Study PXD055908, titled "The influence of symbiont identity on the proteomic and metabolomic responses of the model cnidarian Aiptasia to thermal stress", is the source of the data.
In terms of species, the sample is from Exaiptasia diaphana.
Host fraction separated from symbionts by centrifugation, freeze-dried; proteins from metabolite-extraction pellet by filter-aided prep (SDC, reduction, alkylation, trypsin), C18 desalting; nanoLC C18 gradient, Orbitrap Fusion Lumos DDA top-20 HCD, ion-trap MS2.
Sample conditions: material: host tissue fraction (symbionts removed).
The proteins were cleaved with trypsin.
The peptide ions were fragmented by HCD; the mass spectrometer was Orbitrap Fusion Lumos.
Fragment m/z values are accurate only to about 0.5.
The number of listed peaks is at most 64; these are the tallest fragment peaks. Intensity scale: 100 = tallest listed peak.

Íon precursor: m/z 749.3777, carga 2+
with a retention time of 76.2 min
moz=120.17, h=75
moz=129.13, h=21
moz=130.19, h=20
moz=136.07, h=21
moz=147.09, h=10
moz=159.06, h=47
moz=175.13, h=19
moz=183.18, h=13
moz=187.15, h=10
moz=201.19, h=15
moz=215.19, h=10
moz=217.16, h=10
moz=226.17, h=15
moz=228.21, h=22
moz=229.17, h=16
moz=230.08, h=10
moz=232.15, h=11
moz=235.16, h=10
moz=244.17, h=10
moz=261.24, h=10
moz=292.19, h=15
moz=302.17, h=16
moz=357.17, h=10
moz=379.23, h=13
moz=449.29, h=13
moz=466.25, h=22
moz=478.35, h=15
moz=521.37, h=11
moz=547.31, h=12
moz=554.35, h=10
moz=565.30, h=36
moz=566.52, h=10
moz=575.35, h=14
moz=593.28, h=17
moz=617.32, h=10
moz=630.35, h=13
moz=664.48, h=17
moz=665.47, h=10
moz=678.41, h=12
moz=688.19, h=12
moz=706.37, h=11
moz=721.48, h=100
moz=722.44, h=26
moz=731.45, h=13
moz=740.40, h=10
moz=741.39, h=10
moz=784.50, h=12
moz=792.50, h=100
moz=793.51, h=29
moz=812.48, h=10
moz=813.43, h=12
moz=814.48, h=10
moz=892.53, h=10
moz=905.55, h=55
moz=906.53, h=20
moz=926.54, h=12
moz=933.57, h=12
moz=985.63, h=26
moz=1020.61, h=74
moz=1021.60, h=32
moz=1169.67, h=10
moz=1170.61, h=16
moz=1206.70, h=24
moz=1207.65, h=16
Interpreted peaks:
y1 +R	175.13
y2 +G	232.15
y3 +F	379.23
y4 +S	466.25
y5 +V	565.30
y6 +V	664.48
y7 +G	721.48
y8 +A	792.50
y9 +L	905.55
y10 +D	1020.61
y11 +W	1206.70
b3 +SGF	292.19
b4 +W	478.35
b5 +D	593.28
b6 +L	706.37
b9 +AGV	933.57
y2-NH3	215.19
y4-NH3	449.29
y5-H2O	547.31
b5-H2O	575.35
a6	678.41
parent-H2O++	740.40
Imm-F	120.17
Imm-W	159.06
y7 isotope	722.44
y8 isotope	793.51
y9 isotope	906.53
y10 isotope	1021.60
y11 isotope	1207.65
Hits: {"SGFWDLAGVVSFGR": 0.99}
Elemental formula: C70H100N18O19
Theoretical neutral mass: 1496.7412 Da
Explained intensity: 65%
Backbone bonds with an ion: 11 of 13
From protein: Peptidase S1 domain-containing protein (A0A913XZH5)
Taxon: Exaiptasia diaphana